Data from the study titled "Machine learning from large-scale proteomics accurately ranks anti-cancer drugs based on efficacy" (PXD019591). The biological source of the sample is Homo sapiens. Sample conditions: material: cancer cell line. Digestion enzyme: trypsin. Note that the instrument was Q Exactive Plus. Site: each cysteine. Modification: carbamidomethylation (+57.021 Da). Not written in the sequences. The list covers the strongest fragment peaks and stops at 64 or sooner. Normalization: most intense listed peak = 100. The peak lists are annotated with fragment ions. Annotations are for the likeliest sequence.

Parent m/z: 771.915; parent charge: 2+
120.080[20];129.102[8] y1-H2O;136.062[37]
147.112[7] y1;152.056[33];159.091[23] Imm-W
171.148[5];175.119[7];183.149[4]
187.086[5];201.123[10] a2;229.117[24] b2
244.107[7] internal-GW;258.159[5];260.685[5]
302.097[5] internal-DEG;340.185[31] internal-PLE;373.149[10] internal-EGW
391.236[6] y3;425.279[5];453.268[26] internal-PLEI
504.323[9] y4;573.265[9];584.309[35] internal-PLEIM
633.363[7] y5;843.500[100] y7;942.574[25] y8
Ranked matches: {"LDEGWVPLEIMIK": "near certain, 99%"}
Modifications: none | Calculated mass: 1541.8164 Da | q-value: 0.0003 | Protein match: Lupus La protein (SSB, P05455) | Location: 42-54 | Protein's organism: Homo sapiens | Order not shown by the fragments: L1-D2, E3-W5, P7-L8, M11-I12